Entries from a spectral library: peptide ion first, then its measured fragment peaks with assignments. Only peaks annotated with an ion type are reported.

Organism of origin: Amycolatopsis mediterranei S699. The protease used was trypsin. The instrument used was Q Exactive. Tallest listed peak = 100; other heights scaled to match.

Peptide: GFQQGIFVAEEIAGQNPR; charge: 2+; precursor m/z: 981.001
177.102 24 a2
205.096 10 b2
257.124 15 int QQ
272.172 28 y2
333.154 10 b3
386.214 24 y3
518.234 13 b5
571.292 42 y5
642.331 39 y6
755.409 15 y7
884.461 28 y8
1013.498 35 y9
1084.536 86 y10
1085.539 100 y10+i
1183.605 33 y11
1330.672 61 y12
Reliability: 0.99

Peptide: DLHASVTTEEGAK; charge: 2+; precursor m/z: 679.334
110.071 100 Imm-H
129.102 18 y1-18
130.086 9 y1-17
147.113 18 y1
181.107 10 int HA-28
201.123 16 a2
209.103 34 int HA
218.150 6 y2
251.149 8 int LH
275.170 24 y3
322.188 7 int LHA
348.166 21 b3-18
366.177 76 b3
404.213 17 y4
409.220 5 a4
437.213 23 b4
506.232 5 b5-18
524.242 9 b5
565.276 19 y11(2+)
605.306 8 b6-18
634.300 7 y6
735.351 17 y7
834.416 9 y8
921.452 37 y9
992.488 31 y10
Reliability: 0.99